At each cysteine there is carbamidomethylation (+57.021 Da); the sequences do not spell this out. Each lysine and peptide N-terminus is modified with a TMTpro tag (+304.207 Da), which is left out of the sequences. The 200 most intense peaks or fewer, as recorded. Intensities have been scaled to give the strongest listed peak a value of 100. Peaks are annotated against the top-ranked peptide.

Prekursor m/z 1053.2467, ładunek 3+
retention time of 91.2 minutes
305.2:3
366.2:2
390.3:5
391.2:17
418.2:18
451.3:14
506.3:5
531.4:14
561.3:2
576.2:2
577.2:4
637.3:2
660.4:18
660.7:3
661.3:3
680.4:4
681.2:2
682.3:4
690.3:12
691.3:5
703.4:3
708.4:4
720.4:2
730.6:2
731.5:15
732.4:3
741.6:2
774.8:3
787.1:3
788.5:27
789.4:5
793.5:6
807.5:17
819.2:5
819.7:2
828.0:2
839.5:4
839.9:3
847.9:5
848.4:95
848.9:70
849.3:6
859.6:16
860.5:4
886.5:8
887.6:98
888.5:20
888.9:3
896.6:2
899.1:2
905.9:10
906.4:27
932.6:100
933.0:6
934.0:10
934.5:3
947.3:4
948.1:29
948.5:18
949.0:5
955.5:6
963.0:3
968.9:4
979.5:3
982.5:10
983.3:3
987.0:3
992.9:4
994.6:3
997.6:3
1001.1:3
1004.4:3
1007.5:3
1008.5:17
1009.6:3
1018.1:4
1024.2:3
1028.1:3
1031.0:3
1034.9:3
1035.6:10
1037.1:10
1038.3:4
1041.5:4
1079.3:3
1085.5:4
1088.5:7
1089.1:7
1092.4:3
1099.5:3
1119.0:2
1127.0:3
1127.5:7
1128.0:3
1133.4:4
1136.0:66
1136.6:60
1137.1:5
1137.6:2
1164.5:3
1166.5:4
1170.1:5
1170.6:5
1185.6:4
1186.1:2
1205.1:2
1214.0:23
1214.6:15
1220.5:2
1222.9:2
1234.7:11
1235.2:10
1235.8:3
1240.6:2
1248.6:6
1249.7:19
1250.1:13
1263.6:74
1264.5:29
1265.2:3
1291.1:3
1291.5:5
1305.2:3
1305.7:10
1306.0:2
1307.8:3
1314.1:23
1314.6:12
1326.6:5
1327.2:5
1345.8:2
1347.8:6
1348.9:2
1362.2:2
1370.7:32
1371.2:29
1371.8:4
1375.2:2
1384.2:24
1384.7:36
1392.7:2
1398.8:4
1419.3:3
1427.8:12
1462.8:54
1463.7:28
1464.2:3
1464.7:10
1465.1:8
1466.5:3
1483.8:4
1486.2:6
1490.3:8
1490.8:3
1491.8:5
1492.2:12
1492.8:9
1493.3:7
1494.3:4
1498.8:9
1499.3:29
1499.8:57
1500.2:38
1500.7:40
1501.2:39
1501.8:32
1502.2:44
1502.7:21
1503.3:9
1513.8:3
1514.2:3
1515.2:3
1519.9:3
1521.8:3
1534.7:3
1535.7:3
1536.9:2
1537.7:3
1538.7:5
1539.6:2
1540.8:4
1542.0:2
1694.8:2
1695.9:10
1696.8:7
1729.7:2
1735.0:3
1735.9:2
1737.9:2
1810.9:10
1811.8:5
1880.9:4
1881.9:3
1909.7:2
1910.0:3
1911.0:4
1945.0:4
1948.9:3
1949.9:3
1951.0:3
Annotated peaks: 391.2 y3 +SER, 506.3 y4 +D, 577.2 y5 +A, 690.3 y6 +L, 982.5 y8 +YE, 1166.5 y10 +IA, 1263.6 y11 +P, 1695.9 y12 +K, 848.4 y12^2, 1810.9 y13 +D, 906.4 y13^2, 1910.0 y14 +V, 1037.1 y15^2 +Y, 1136.0 y17^2 +PT, 1214.0 y19^2 +GV, 1249.7 y20^2 +A, 1314.1 y21^2 +E, 1370.7 y22^2 +L, 418.2 b1 +L, 531.4 b2 +L, 660.4 b3 +E, 731.5 b4 +A, 788.5 b5 +G, 887.6 b6 +V, 1248.6 b9 +PTY, 1347.8 b10 +V, 1462.8 b11 +D, 948.1 b12^2 +K, 1234.7 b17^2, 1384.7 b20^2 +LAD, 1427.8 b21^2 +S, 1492.2 b22^2 +E, 390.3 a1, 859.6 a6, 691.3 y6 M+1, 732.4 b4 M+1, 789.4 b5 M+1, 888.5 b6 M+1, 1264.5 y11 M+1, 1348.9 b10 M+1, 1463.7 b11 M+1, 1696.8 y12 M+1, 1811.8 y13 M+1, 1911.0 y14 M+1
Match: LLEAGVPTYVDKPIAYELADSER
Estimated confidence: high, 99%
PTMs: only the fixed ones
Share of listed intensity explained: 43%
Bonds covered: 19 of 22
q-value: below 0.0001
Measured neutral mass: 3156.718 Da
Order not fixed by the main ion series: P7-T8, I14-A15, Y16-E17

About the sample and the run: The biological source of the sample is Streptomyces formicae. Sample details: material: whole-cell biomass; medium: SFM agar; time: 5 days growth. The proteins underwent trypsin digestion. The peptide ions were fragmented by CID; the mass spectrometer was Orbitrap Eclipse. Fragment tolerance: 0.5 m/z.